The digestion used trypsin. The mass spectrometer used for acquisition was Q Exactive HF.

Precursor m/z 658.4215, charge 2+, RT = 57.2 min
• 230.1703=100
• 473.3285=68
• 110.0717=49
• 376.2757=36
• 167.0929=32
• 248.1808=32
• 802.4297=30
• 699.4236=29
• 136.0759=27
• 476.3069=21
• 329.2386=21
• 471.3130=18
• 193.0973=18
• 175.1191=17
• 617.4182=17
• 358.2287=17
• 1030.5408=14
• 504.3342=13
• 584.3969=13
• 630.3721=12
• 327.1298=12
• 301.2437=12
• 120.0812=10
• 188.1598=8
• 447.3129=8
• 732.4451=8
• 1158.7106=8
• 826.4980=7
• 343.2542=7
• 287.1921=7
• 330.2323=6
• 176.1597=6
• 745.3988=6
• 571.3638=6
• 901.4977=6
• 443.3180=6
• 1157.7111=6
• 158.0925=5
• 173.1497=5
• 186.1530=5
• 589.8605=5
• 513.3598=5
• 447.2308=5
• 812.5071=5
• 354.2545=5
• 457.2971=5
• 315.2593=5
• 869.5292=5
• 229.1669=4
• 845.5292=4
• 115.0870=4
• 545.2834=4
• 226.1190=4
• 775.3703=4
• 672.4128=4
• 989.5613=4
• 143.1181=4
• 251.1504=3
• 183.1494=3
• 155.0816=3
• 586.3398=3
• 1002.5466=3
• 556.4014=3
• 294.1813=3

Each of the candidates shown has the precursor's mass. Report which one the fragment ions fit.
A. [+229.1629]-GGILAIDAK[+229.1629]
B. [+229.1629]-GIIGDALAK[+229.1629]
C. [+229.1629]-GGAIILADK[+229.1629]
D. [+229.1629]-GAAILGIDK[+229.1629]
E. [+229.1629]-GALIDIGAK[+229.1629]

Answer: E
Matched b and y ions: 5 for A, 5 for B, 2 for C, 3 for D and 13 for E.

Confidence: very strong
Peak identities:
230.1703,cleaved tag
376.2757,y1+
699.4236,b5+
471.3130,b3+
617.4182,y4+
358.2287,b2+
504.3342,y3+
584.3969,b4+
447.3129,y2+
732.4451,y5+
287.1921,b1+
330.2323,a2+
443.3180,a3+
812.5071,b6+
869.5292,b7+
845.5292,y6+
556.4014,a4+